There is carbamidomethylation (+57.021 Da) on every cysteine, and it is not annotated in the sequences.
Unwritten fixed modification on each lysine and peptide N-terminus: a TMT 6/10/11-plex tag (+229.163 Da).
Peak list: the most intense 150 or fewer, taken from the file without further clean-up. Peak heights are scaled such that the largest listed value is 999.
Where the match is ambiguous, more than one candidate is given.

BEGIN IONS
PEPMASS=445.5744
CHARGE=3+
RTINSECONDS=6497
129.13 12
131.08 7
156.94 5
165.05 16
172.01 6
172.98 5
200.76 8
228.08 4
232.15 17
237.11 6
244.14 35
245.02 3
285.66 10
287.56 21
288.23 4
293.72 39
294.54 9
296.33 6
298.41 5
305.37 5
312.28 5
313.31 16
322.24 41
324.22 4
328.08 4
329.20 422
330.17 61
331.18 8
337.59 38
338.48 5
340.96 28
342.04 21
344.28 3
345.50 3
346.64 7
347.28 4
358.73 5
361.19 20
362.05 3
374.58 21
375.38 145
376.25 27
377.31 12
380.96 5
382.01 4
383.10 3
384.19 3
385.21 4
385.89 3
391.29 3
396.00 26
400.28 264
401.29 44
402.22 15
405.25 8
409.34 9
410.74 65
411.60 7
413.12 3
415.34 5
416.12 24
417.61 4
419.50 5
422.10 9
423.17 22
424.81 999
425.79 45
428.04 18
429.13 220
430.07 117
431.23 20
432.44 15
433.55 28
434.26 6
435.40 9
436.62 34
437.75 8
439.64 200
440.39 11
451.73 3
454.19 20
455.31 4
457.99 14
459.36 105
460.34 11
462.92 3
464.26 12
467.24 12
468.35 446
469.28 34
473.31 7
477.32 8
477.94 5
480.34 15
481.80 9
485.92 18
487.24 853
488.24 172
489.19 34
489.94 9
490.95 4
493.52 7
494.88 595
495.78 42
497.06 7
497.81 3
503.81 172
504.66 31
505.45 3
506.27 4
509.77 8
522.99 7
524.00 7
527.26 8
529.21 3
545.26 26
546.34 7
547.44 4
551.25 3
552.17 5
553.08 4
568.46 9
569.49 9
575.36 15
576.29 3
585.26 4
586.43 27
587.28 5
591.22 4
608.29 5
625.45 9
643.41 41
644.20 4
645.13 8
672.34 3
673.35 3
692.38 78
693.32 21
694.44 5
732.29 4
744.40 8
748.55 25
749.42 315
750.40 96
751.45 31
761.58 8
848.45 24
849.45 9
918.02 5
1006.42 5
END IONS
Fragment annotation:
ion	m/z
y3 +PGR	329.20
y4 +A	400.28
y5 +S	487.24
y5^2	244.14
y6 +V	586.43
y6^2	293.72
y7 +G	643.41
y7^2	322.24
b1 +M	361.19
b3 +PS	545.26
b4 +F	692.38
b5 +G	749.42
b5^2	375.38
b6 +V	848.45
b6^2	424.81
b7^2 +S	468.35
b8^2 +A	503.81
b7-H2O^2	459.36
b8-H2O^2	494.88
b1 isotope	362.05
y4 isotope	401.29
y5 isotope	488.24
b3 isotope	546.34
y6 isotope	587.28
b4 isotope	693.32
b5 isotope	750.40
b6 isotope	849.45
Possible sequences:
1. MPSFGVSAPGR 99%
Mods: only the fixed ones
Calculated monoisotopic mass: 1333.7015 Da
Precursor mass error: -0.1 ppm
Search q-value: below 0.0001
Species: Homo sapiens
Stretches of unproven order: P2-S3, P9-R11

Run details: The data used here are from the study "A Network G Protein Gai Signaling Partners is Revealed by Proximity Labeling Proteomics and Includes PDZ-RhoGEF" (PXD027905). Taxon: Homo sapiens. Cleavage enzyme: trypsin. The peptide ions were fragmented by CID; the mass spectrometer was Orbitrap Fusion. Expect fragment mass errors of up to 0.5 m/z.